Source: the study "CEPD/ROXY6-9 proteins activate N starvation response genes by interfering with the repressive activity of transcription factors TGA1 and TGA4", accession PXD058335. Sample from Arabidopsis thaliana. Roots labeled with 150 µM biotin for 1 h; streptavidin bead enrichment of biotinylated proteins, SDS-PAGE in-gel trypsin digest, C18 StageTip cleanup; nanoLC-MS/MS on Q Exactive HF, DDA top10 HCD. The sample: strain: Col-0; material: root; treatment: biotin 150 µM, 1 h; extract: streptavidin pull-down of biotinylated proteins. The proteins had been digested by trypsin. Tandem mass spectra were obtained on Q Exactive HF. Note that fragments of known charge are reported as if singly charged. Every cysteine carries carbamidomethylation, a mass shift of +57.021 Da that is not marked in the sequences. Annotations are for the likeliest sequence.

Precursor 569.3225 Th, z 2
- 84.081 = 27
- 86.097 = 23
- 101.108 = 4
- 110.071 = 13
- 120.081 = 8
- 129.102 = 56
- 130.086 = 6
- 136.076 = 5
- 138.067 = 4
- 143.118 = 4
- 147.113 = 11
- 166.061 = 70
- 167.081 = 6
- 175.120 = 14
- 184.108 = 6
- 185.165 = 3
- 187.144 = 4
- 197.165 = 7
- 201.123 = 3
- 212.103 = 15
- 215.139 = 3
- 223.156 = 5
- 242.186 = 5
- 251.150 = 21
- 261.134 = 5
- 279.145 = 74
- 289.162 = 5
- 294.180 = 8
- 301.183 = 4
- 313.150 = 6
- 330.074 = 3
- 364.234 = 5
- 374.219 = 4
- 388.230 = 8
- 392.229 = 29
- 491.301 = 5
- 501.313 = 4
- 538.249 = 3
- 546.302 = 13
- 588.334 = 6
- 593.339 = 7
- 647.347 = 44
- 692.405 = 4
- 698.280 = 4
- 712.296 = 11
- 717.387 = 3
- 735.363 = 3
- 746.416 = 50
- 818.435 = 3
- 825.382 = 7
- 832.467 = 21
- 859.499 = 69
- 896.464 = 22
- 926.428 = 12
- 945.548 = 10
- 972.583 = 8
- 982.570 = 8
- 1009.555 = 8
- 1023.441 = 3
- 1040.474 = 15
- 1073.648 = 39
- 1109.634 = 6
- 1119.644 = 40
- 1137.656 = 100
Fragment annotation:
- 175.120: y1 +R
- 546.302: y5
- 647.347: y6 +T
- 746.416: y7 +V
- 859.499: y8 +L
- 972.583: y9 +I
- 166.061: b1 +[Formyl]-H
- 279.145: b2 +I
- 392.229: b3 +L
- 491.301: b4 +V
- 261.134: b2-H2O
- 374.219: b3-H2O
- 138.067: a1
- 251.150: a2
- 364.234: a3
- 201.123: int. VT
- 86.097: imm. L/I
- 110.071: imm. H
Candidates:
1. [Formyl]-HILVTGNTVR 85%
Mods: formylation on the N-terminus; Elemental formula: C49H84N16O15; Calculated mass: 1136.6302 Da; Precursor mass error: +0.2 ppm; Share of listed intensity explained: 46%; Bonds covered: 6 of 9; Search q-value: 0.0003